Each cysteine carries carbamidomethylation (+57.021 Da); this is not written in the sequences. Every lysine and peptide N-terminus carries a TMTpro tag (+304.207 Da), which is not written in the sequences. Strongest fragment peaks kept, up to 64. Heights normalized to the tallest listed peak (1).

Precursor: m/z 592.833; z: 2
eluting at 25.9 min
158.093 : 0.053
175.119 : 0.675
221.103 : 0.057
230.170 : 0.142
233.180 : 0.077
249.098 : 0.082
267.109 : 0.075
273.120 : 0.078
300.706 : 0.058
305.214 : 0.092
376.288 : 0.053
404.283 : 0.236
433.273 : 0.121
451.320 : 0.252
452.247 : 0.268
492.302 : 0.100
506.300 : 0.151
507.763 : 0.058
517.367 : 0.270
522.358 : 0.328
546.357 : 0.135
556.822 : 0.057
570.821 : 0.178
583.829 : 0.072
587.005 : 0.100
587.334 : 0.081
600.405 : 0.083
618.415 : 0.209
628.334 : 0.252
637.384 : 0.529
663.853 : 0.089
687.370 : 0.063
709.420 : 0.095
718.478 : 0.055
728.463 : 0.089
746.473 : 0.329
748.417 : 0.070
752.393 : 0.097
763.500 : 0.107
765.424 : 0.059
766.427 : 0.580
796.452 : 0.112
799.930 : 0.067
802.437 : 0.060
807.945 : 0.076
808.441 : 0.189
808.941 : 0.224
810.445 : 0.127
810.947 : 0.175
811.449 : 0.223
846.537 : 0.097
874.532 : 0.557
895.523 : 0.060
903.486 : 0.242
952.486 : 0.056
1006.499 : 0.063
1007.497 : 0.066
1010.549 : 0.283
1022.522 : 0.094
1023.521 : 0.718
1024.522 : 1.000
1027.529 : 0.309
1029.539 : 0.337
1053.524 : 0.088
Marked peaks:
m/z 175.119: y1
m/z 752.393: y6
m/z 433.273: b1
m/z 546.357: b2
m/z 709.420: b3
m/z 796.452: b4
m/z 895.523: b5
m/z 1010.549: b6
m/z 158.093: y1-NH3
m/z 273.120: y2-NH3
m/z 583.829: parent-H2O^2
m/z 305.214: tag ion
Top hit: QLYSVDR
Probability: 98%
Modifications: only the fixed ones | Monoisotopic mass: 1183.6522 Da | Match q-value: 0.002 | Specificity: one end was not made by the enzyme | Stretches of unproven order: none

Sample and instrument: The analysed material came from Mus musculus. The sample: extract: streptavidin-enriched biotinylated proteins; fraction: fraction 5. The proteins had been digested by trypsin. Fragmentation method: HCD.